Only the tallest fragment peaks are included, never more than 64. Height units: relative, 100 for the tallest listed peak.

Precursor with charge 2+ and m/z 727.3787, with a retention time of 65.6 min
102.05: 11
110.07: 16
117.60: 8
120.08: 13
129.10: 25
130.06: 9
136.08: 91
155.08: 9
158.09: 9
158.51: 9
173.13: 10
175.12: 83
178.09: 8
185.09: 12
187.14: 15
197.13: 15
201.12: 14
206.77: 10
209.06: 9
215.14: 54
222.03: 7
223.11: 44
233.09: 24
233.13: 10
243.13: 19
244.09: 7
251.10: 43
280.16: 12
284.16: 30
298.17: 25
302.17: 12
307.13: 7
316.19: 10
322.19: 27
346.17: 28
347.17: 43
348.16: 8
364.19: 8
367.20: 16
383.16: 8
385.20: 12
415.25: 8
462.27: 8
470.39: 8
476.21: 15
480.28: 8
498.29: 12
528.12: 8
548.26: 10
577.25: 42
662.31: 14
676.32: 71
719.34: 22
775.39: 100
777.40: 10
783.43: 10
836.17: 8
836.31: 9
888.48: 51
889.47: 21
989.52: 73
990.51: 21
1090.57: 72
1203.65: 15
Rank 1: YSITTLVVTEGDR
Confidence: high
Competing matches: none
Mods: none; Molecular formula: C63H104N16O23; Matched intensity: 70%; From protein: D-arabinose 5-phosphate isomerase (kdsD, A0A0K2GFH1); Residues: 313-325; Precursor neutral mass: 1452.743 Da; Order not fixed by the main ion series: Y1-S2, G11-D12
Assigned peaks:
175.12  y1
347.17  y3
476.21  y4
577.25  y5
676.32  y6
775.39  y7
888.48  y8
989.52  y9
1090.57  y10
1203.65  y11
251.10  b2
364.19  b3
158.09  y1-NH3
233.09  b2-H2O
346.17  b3-H2O
223.11  a2
173.13  int SI-CO
187.14  int IT-CO
197.13  int IT-H2O
201.12  int SI
215.14  int IT
284.16  int SIT-H2O
298.17  int ITT-H2O
302.17  int SIT
316.19  int ITT
415.25  int TTLV
102.05  immonium E
136.08  immonium Y

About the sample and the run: Taxonomy: Nitrospira moscoviensis. Digest: trypsin. Data were collected on Q Exactive.